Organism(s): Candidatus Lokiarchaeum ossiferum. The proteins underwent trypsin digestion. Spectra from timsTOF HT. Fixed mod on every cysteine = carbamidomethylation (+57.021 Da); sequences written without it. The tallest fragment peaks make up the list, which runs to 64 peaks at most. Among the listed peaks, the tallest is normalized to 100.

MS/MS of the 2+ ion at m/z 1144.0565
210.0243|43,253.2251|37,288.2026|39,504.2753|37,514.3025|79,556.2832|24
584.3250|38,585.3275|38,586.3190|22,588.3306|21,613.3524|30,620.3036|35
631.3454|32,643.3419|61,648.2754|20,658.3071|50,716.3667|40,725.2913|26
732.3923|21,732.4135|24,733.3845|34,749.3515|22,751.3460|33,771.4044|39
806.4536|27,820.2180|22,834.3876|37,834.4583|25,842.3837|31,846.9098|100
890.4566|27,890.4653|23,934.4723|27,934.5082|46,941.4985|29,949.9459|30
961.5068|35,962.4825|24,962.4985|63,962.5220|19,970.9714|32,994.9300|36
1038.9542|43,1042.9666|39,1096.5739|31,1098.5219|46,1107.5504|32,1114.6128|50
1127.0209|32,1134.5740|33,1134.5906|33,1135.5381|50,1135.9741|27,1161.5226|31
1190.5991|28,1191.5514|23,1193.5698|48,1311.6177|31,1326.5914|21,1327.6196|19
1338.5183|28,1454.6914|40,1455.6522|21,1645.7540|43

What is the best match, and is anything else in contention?
VIFGSDITGADDPDLQEPELR (99%)

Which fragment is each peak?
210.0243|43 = n/a,253.2251|37 = n/a,288.2026|39 = y2,504.2753|37 = b5,514.3025|79 = y4,556.2832|24 = n/a
584.3250|38 = n/a,585.3275|38 = n/a,586.3190|22 = n/a,588.3306|21 = n/a,613.3524|30 = n/a,620.3036|35 = n/a
631.3454|32 = n/a,643.3419|61 = y5,648.2754|20 = n/a,658.3071|50 = n/a,716.3667|40 = n/a,725.2913|26 = n/a
732.3923|21 = b7,732.4135|24 = n/a,733.3845|34 = n/a,749.3515|22 = n/a,751.3460|33 = n/a,771.4044|39 = y6
806.4536|27 = n/a,820.2180|22 = n/a,834.3876|37 = n/a,834.4583|25 = n/a,842.3837|31 = n/a,846.9098|100 = n/a
890.4566|27 = n/a,890.4653|23 = b9,934.4723|27 = n/a,934.5082|46 = n/a,941.4985|29 = n/a,949.9459|30 = n/a
961.5068|35 = b10,962.4825|24 = n/a,962.4985|63 = n/a,962.5220|19 = n/a,970.9714|32 = n/a,994.9300|36 = n/a
1038.9542|43 = n/a,1042.9666|39 = n/a,1096.5739|31 = y9,1098.5219|46 = n/a,1107.5504|32 = n/a,1114.6128|50 = n/a
1127.0209|32 = n/a,1134.5740|33 = n/a,1134.5906|33 = n/a,1135.5381|50 = parent-NH3++,1135.9741|27 = n/a,1161.5226|31 = n/a
1190.5991|28 = n/a,1191.5514|23 = b12,1193.5698|48 = y10-H2O,1311.6177|31 = n/a,1326.5914|21 = y11,1327.6196|19 = n/a
1338.5183|28 = n/a,1454.6914|40 = y13,1455.6522|21 = n/a,1645.7540|43 = n/a

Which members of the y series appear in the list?
y2, y4, y5, y6, y9, y11 and y13.

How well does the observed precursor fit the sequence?
Theoretical m/z 1144.0581; mass error -1.4 ppm.

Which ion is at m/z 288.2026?
The ion y2 gives the peak at m/z 288.2026; it corresponds to the last 2 residues (LR), charge 1+.